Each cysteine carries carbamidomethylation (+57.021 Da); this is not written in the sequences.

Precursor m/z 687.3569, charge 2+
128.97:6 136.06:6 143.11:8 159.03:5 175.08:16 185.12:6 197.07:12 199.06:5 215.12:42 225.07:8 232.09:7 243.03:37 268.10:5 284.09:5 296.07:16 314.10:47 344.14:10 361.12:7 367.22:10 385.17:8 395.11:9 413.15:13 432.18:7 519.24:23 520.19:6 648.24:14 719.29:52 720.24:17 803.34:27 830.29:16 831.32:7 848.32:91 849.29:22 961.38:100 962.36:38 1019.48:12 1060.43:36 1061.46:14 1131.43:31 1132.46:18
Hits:
- ELAVIEAESAWR (0.99)
PTMs: none | Calculated monoisotopic mass: 1372.6987 Da | Precursor error: +0.4 ppm | Intensity explained: 86% | Bond coverage: 10 of 11 | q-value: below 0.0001 | Source protein: Uncharacterized protein (Tery_1159, Q116Q4) | Position in protein: 317-328 | Protein's organism: Trichodesmium erythraeum | Residues whose order the peaks leave open: E1-L2
Marked peaks:
961.38 y8
848.32 y7
719.29 y6
314.10 b3
215.12 a2
962.36 y8 isotope
243.03 b2
1060.43 y9
1131.43 y10
519.24 y4
849.29 y7 isotope
1132.46 y10 isotope
720.24 y6 isotope
175.08 y1
296.07 b3-H2O
830.29 y7-H2O
1061.46 y9 isotope
648.24 y5
413.15 b4
344.14 y2-NH3
395.11 b4-H2O
225.07 b2-H2O
385.17 a4
432.18 y3
361.12 y2
520.19 y4 isotope
159.03 immonium W

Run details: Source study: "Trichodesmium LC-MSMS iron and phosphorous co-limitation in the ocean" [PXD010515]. The biological source of the sample is Trichodesmium erythraeum IMS101. Sample details: strain: IMS101. For digestion, trypsin was used. Source instrument: Orbitrap Fusion. The fragment scans are low resolution (about ±0.5 m/z).